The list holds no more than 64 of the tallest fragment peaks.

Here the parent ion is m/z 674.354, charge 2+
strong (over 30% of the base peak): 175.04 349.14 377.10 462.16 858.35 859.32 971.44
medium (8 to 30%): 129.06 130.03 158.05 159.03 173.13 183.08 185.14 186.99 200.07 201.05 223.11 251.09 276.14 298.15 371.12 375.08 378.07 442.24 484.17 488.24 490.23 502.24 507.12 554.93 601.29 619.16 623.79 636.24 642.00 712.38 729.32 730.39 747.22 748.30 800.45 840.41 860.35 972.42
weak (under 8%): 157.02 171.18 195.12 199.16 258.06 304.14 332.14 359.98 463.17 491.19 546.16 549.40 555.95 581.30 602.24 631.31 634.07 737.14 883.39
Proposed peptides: {"(-nh3)-QQHIEQLLAER": "99%"}
Formula: C58H94N18O19
Calculated mass: 1346.6943 Da
Stretches of unproven order: Q1-Q2
Peak identities:
- y1, 175.04
- y2, 304.14
- y3, 375.08
- y4, 488.24
- y5, 601.29
- y6, 729.32
- y7, 858.35
- y8, 971.44
- y9++, 554.93
- b3, 377.10
- b4, 490.23
- b5, 619.16
- b6, 747.22
- y1-H2O, 157.02
- y7-H2O, 840.41
- b3-NH3, 359.98
- a3, 349.14
- a4, 462.16
- b3 isotope, 378.07
- b4 isotope, 491.19
- y6 isotope, 730.39
- b6 isotope, 748.30
- y7 isotope, 859.32
- y8 isotope, 972.42

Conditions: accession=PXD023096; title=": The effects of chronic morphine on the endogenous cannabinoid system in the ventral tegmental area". The sample is from Rattus norvegicus. Recorded for this sample: strain: Sprague Dawley; material: ventral tegmental area tissue; extract: RIPA lysate, SDS-PAGE in-gel trypsin digest. Acquisition was done on Orbitrap Fusion Lumos. The fragment scans are low resolution (about ±0.5 m/z).